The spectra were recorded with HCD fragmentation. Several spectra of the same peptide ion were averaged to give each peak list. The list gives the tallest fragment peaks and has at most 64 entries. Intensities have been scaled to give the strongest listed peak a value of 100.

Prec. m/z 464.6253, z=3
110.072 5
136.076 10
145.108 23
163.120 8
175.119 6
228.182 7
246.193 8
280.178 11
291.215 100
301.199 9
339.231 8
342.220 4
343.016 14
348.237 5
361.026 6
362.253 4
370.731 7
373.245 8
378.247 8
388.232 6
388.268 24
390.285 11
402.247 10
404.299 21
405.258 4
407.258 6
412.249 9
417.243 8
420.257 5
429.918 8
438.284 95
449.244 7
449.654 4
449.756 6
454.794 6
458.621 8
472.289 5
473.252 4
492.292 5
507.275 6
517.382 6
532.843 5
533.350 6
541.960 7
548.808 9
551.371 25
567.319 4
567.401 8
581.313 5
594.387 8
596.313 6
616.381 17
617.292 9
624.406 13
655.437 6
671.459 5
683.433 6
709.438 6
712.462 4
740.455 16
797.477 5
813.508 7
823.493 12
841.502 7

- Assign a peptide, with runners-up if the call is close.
  (itraq4)-RPLTAGTLFK(itraq4) - firm, 99%

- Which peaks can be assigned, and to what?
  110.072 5 unknown
136.076 10 unknown
145.108 23 intact tag
163.120 8 unknown
175.119 6 unknown
228.182 7 unknown
246.193 8 unknown
280.178 11 unknown
291.215 100 y1+
301.199 9 unknown
339.231 8 unknown
342.220 4 b5++
343.016 14 unknown
348.237 5 unknown
361.026 6 unknown
362.253 4 unknown
370.731 7 b6++
373.245 8 unknown
378.247 8 unknown
388.232 6 unknown
388.268 24 unknown
390.285 11 unknown
402.247 10 unknown
404.299 21 unknown
405.258 4 unknown
407.258 6 unknown
412.249 9 b7-H2O++
417.243 8 unknown
420.257 5 unknown
429.918 8 unknown
438.284 95 y2+
449.244 7 unknown
449.654 4 unknown
449.756 6 unknown
454.794 6 unknown
458.621 8 p-H2O+++
472.289 5 unknown
473.252 4 unknown
492.292 5 unknown
507.275 6 unknown
517.382 6 unknown
532.843 5 unknown
533.350 6 y3-H2O+
541.960 7 unknown
548.808 9 unknown
551.371 25 y3+
567.319 4 unknown
567.401 8 unknown
581.313 5 unknown
594.387 8 b4-H2O+
596.313 6 unknown
616.381 17 unknown
617.292 9 unknown
624.406 13 unknown
655.437 6 a5+
671.459 5 unknown
683.433 6 b5+
709.438 6 y5+
712.462 4 a6+
740.455 16 b6+
797.477 5 unknown
813.508 7 a7+
823.493 12 b7-H2O+
841.502 7 b7+

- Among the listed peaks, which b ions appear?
  b5, b6 and b7.